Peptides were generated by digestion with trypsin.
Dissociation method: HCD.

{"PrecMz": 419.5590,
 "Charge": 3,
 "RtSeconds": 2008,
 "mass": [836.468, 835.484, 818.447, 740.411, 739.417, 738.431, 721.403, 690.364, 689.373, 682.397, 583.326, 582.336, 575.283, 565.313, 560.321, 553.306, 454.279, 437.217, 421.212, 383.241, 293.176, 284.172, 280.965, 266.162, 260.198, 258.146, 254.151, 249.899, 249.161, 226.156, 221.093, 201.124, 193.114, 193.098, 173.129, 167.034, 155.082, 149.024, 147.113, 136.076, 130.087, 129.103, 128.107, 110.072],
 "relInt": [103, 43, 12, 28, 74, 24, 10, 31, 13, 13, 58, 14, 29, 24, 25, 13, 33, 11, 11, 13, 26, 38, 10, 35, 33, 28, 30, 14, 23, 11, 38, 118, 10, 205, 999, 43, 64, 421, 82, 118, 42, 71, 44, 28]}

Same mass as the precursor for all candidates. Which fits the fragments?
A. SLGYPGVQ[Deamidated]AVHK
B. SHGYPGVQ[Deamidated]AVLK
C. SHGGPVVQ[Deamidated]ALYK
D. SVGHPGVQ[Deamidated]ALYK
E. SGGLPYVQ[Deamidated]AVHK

Option A: SLGYPGVQ[Deamidated]AVHK.

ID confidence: confident
Matched peaks: immonium H (110.07), y1-H2O (129.10), y1-NH3 (130.09), immonium Y (136.08), y1 (147.11), internal PG (155.08), a2 (173.13), internal GY-CO (193.10), b2 (201.12), internal GY (221.09), internal PGV (254.15), b3 (258.15), y2-H2O (266.16), y2 (284.17), y3 (383.24), b4 (421.21), internal Q[Deamidated]AVH (437.22), y4 (454.28), b6 (575.28), y5 (583.33), y6 (682.40), y7 (739.42), y8 (836.47)